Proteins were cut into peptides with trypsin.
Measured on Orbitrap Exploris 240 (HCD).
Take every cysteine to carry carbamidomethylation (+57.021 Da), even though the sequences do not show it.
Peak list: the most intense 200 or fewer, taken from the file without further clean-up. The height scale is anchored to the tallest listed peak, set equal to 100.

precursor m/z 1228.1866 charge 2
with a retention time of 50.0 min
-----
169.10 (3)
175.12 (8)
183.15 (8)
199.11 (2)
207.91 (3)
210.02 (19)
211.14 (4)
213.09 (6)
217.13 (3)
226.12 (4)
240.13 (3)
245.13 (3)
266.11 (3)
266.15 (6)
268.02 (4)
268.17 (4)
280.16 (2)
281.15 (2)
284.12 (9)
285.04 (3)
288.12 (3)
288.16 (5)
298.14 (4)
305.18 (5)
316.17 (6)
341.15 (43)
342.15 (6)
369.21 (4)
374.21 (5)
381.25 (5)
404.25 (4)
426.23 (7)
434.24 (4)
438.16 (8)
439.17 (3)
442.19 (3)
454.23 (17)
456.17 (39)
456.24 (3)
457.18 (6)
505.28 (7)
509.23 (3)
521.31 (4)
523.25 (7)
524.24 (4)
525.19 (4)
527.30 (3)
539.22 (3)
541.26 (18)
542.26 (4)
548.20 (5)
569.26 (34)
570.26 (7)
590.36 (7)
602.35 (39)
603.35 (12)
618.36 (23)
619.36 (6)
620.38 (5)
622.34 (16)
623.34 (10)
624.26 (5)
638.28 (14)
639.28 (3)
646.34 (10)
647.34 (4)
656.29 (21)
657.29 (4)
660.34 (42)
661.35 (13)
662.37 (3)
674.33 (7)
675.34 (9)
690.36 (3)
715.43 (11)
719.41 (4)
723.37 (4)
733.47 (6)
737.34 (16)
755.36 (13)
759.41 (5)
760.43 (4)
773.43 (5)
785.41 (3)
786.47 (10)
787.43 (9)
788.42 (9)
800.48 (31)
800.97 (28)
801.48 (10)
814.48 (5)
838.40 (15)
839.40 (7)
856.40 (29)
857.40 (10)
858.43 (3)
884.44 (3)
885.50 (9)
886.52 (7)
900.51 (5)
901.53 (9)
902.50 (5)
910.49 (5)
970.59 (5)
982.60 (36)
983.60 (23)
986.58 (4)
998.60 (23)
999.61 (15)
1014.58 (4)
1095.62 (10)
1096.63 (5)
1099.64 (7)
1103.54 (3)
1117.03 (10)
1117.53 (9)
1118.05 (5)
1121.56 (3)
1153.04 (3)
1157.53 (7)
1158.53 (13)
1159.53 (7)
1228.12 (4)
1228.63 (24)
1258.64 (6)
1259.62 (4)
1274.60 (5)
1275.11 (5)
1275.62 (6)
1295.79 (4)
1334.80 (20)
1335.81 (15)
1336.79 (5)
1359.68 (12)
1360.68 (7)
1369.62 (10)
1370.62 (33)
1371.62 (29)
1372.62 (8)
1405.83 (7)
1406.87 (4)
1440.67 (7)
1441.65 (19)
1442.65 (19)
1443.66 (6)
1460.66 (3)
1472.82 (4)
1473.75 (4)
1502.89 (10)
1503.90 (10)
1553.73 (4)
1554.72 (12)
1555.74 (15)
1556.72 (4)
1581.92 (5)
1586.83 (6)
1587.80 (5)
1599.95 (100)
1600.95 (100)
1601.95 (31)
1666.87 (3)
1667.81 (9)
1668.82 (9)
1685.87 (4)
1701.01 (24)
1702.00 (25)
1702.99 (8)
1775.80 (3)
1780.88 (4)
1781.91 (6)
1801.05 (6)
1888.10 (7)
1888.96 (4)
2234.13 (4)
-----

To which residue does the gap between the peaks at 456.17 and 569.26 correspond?
It works out to 113.09, which fits leucine or isoleucine (L/I) (residue mass 113.08).

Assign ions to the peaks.
- 1599.95: y17
- 1600.95: y17 isotope
- 341.15: b4
- 456.17: b5
- 602.35: y6
- 982.60: y10
- 569.26: b6
- 1601.95: y17 2nd isotope
- 800.48: y17++
- 856.40: b9
- 1702.00: y18 isotope
- 1701.01: y18
- 983.60: y10 isotope
- 656.29: b7
- 1334.80: y14
- 541.26: a6
- 454.23: int PAGDI
- 838.40: b9-H2O
- 1335.81: y14 isotope
- 638.28: b7-H2O
- 755.36: b8
- 603.35: y6 isotope
- 715.43: y7
- 857.40: b9 isotope
- 1502.89: y16
- 1503.90: y16 isotope
- 786.47: y8
- 284.12: b3
- 183.15: int LP-CO
- 438.16: b5-H2O
- 839.40: b9-H2O isotope
- 1405.83: y15
- 505.28: int PPAPAA
- 570.26: b6 isotope
- 457.18: b5 isotope
- 266.15: int PPA
- 342.15: b4 isotope
- 213.09: b2
- 305.18: y3
- 288.16: y3-NH3
- 381.25: int ALPV
- 268.17: int PVA
- 434.24: int PPAPA
- 657.29: b7 isotope
- 542.26: a6 isotope
- 211.14: int LP
- 521.31: int PAPAAL
- 226.12: int PAG
- 369.21: int PTVA
- 404.25: y4
- 1473.75: b16
- 639.28: b7-H2O isotope
- 266.11: b3-H2O
- 169.10: int PA
- 240.13: int APA
- 1121.56: b12
- 1103.54: b12-H2O
- 439.17: b5-H2O isotope
- 456.24: int PTVAS
- 199.11: int TP

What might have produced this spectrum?
DPAGDISVTPPAPAALPVALPTVASK [90%]

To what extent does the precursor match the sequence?
The deviation from the calculated m/z of 1228.1758 is +8.8 ppm.

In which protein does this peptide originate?
InaD-like protein (PATJ, Q8NI35), residues 327 to 352.